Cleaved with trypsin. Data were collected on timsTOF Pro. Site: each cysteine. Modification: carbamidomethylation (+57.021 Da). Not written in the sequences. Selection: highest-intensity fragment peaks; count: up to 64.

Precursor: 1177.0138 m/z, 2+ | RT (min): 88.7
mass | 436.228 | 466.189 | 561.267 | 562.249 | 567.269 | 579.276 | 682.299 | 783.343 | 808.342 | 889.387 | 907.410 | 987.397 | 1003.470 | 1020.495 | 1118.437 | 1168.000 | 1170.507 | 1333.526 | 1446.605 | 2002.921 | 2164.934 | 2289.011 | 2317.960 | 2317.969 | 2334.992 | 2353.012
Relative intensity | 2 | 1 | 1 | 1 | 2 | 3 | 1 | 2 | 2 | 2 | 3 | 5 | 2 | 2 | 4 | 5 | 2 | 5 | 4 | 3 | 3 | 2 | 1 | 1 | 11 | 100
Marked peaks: {"y4": 436.228, "y5": 567.269, "y6": 682.299, "y7": 783.343, "y9": 987.397, "y10": 1118.437, "y12": 1333.526, "y13": 1446.605, "y19": 2164.934, "b4": 466.189, "b5": 579.276, "b7": 808.342, "b8": 907.410, "b9": 1020.495, "b5-H2O": 561.267, "b5-NH3": 562.249, "b9-NH3": 1003.470, "prec-H2O^2": 1168.000, "prec": 2353.012}
Proposed sequence: TSYNLNDVLSQMGM[Oxidation]TDMFGGR
Confidence: high
Competing matches: none
Formula: C97H153N27O35S3
Error: -2.3 ppm
Bond coverage: 12 of 20
Precursor neutral mass: 2352.013 Da
Order taken from the database: T1-S2, Y3-N4, N6-D7, S10-Q11, G13-M14, F18-R21